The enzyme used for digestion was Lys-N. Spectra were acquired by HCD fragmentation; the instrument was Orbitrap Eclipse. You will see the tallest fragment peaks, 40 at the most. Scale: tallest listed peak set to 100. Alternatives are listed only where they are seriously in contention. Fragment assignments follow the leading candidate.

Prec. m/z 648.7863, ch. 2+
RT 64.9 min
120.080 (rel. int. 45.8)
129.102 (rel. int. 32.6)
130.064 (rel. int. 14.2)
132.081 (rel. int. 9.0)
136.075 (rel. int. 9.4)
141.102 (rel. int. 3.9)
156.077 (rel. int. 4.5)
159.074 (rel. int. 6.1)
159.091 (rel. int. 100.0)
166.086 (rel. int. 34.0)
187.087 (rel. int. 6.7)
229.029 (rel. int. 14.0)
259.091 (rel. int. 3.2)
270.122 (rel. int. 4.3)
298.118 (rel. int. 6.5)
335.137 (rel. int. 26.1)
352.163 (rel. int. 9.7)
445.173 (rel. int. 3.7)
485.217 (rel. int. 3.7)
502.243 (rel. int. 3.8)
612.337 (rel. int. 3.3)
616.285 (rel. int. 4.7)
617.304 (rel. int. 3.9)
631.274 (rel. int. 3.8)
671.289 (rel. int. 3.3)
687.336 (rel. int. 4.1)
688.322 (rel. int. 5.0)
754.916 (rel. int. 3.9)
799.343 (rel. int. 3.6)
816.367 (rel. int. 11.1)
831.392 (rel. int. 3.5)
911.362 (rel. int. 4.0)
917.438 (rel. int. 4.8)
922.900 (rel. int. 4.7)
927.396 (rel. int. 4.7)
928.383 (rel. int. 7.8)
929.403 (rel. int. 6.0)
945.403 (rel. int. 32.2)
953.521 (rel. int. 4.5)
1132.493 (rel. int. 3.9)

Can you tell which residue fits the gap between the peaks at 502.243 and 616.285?
The match is asparagine (N): gap 114.042, residue mass 114.043.

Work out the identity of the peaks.
120.080 = imm F, 159.091 = imm W, 166.086 = y(1), 259.091 = internal EE, 352.163 = y(2), 445.173 = internal EEW, 485.217 = b(4)-17, 502.243 = b(4), 616.285 = b(5), 799.343 = b(7)-17, 816.367 = b(7), 927.396 = b(8)-18, 928.383 = b(8)-17, 945.403 = b(8)

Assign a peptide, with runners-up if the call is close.
KNMQNAEEWF [0.99]

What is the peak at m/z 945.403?
m/z 945.403 = b(8); the first 8 residues (KNMQNAEE), charge 1+.

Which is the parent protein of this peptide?
Neurofilament light polypeptide (NEFL, P07196), residues 271 to 280.

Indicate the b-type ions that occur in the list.
b4, b5, b7 and b8.